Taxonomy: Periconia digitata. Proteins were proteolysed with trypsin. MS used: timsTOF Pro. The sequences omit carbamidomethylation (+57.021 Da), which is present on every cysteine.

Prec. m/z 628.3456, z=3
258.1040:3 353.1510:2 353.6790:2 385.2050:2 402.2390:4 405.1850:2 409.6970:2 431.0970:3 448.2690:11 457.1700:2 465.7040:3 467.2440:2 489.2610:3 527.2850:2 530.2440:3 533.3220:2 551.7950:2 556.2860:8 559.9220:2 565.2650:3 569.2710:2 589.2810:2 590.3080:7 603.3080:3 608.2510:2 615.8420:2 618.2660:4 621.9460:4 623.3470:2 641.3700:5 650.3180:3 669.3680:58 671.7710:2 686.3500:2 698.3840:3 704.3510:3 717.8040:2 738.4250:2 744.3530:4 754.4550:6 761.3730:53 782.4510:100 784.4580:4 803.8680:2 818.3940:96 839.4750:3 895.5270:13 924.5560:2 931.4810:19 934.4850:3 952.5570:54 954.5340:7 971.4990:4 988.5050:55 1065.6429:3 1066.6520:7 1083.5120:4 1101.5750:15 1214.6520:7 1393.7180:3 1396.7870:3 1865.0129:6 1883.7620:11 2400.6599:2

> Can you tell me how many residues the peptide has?
Residues: 19.

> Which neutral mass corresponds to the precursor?
The value is 1882.015 Da, the product of (m/z − 1.00728) and 3.

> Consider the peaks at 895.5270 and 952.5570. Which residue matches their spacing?
Gap: 57.0300 | Match: glycine (G) | Residue mass: 57.0215

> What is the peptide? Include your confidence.
HLAAYLLLGLGGNTSPSAK
Chance of being right: 99%
Next best: none

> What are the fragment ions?
402.2390 y4 | 489.2610 y5 | 590.3080 y6 | 704.3510 y7 | 761.3730 y8 | 818.3940 y9 | 409.6970 y9^2 | 931.4810 y10 | 988.5050 y11 | 1101.5750 y12 | 1214.6520 y13 | 556.2860 b5 | 669.3680 b6 | 782.4510 b7 | 895.5270 b8 | 448.2690 b8^2 | 952.5570 b9 | 1065.6429 b10 | 533.3220 b10^2 | 385.2050 y4-NH3 | 686.3500 y7-H2O | 744.3530 y8-NH3 | 641.3700 a6 | 754.4550 a7 | 924.5560 a9